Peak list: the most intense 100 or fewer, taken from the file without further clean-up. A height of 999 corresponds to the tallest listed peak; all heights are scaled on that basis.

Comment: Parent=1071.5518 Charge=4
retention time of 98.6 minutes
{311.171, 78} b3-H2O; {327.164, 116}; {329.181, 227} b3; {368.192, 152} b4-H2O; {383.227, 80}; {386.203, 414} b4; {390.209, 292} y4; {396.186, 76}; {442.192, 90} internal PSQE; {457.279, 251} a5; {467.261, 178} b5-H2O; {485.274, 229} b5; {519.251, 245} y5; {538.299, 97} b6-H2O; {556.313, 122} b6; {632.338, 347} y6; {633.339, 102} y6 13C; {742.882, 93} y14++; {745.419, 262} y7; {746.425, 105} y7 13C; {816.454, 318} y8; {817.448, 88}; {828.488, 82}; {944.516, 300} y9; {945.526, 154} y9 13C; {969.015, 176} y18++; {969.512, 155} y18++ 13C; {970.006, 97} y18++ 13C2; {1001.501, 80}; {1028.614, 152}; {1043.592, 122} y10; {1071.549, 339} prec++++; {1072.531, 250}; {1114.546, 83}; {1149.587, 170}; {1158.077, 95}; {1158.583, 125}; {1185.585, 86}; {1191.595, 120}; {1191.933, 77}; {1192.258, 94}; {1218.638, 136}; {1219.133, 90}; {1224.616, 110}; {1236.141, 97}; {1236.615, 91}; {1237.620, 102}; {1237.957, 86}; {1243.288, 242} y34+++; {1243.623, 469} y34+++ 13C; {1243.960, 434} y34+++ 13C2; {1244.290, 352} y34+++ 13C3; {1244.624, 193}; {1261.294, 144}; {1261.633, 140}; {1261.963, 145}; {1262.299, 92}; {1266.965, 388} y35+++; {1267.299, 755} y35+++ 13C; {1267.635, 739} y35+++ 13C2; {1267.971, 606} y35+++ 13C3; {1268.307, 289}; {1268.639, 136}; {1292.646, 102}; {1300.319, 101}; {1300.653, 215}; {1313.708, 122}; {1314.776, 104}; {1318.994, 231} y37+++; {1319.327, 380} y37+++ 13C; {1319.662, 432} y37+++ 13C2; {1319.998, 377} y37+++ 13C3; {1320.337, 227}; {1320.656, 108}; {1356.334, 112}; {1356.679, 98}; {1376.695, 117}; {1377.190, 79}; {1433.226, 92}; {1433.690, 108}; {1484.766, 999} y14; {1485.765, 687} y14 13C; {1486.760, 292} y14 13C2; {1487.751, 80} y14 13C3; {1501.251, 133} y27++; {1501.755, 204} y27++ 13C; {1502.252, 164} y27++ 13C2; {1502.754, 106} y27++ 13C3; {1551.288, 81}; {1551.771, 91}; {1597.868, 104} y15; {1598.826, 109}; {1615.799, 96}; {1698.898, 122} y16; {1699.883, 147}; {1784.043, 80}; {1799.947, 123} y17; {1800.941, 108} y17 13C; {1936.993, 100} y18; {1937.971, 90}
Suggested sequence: SLQGVAGVQDVEVHLEDQMVLVHTTLPSQEVQALLEGTGR
Match confidence: 99%
Modifications: none; Calculated mass: 4282.1904 Da; Precursor error: -2.9 ppm; Share of listed intensity explained: 70%; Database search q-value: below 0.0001; Source protein: Copper chaperone for superoxide dismutase (CCS, O14618); Residues: 32-71; Taxon: Homo sapiens

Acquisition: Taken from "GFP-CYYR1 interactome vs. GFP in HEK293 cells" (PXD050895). The sample is from Homo sapiens. Recorded for this sample: strain: HEK293; material: cell lysate; extract: GFP-Trap affinity pull-down. Digested with trypsin. Spectra were acquired by HCD fragmentation; the instrument was Q Exactive HF-X.